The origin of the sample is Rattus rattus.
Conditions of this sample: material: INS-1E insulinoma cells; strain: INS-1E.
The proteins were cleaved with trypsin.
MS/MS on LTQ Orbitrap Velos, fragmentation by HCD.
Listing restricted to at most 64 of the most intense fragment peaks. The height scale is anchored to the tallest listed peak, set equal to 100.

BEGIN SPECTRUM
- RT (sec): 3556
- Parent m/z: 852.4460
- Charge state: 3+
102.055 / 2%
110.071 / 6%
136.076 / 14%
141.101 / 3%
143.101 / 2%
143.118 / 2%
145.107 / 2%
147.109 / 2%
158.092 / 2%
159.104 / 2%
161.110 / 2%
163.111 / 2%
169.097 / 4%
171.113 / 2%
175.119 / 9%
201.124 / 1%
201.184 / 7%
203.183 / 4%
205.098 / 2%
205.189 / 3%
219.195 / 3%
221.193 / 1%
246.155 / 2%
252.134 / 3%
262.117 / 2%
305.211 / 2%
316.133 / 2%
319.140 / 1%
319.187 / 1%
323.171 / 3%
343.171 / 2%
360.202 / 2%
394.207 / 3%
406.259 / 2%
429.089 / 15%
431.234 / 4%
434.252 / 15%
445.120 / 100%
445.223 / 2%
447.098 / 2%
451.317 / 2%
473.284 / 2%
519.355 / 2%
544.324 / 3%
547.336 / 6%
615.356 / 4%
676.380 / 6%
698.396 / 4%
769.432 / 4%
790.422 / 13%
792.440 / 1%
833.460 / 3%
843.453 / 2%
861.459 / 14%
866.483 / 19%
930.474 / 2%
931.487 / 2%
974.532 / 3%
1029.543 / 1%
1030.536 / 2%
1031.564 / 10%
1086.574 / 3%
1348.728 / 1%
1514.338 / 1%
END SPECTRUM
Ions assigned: 102.055 (immonium E); 136.076 (immonium Y); 158.092 (y1-NH3); 175.119 (y1); 246.155 (y2); 262.117 (GGF internal); 305.211 (cleaved tag); 316.133 (PAM[Oxidation] internal); 319.140 (GGFG internal); 343.171 (y3-NH3); 360.202 (y3); 406.259 (a1); 434.252 (b1); 473.284 (y4); 544.324 (y5); 547.336 (b2); 615.356 (y6); 676.380 (b3); 698.396 (y7-CH4SO); 769.432 (y8-CH4SO); 790.422 (b4); 833.460 (a5); 843.453 (b5-H2O); 861.459 (b5); 866.483 (y9-CH4SO); 930.474 (y9); 931.487 (y9 13C); 974.532 (b6); 1029.543 (y10-CH4SO); 1030.536 (y10-CH4SO 13C); 1031.564 (b7); 1086.574 (y11-CH4SO)
Best hit: [iTRAQ8plex]-ELENALGIGGFGYPAM[Oxidation]AAINAR (prob. 90%); [iTRAQ8plex]-ELENALGIGGFGYP[Oxidation]AMAAINAR (prob. 5%)
The site of the modification is ambiguous.
PTMs: an iTRAQ 8-plex tag on the N-terminus and oxidation on M16 | Theoretical neutral mass: 2554.3157 Da | Mass error: +0.2 ppm | Explained intensity: 45% | Bond coverage: 14 of 21 | Neutral mass: 2554.316 Da